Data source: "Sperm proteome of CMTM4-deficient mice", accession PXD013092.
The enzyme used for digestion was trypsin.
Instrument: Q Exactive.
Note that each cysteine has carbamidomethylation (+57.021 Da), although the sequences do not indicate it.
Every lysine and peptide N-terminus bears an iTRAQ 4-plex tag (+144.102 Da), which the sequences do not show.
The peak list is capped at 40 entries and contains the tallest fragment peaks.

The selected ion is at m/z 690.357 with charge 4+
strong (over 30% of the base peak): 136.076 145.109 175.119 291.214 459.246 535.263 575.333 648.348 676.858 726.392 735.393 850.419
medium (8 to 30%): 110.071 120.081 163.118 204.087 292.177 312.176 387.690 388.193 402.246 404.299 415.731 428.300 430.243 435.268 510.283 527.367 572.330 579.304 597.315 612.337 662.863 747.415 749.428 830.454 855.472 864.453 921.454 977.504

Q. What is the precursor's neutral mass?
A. The calculation (m/z − 1.00728) × 4 returns 2757.399 Da.

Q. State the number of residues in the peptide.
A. Length: 21 residues.

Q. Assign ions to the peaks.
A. b9++ at 676.858, y1 at 175.119, b10++ at 726.392, Imm-Y at 136.076, y6 at 850.419, y3 at 459.246, tag ion at 145.109, y5 at 735.393, Imm-H at 110.071, y4 at 572.330, b8++ at 612.337, Imm-F at 120.081, y7 at 921.454, b3 at 510.283, b4 at 597.315, b1 at 292.177, b4-H2O at 579.304, PQKEEV internal at 855.472, y2 at 312.176, KE internal at 402.246

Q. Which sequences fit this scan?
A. FFASPQKEEVPTSTADYIFHR
Posterior probability: 99%
Alternatives: nothing close

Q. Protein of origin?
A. Armadillo-like helical domain containing 2 (Armh2, A0A286YCZ6), residues 42 to 62.

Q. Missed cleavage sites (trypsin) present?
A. No cut occurred after K7, so the count is 1.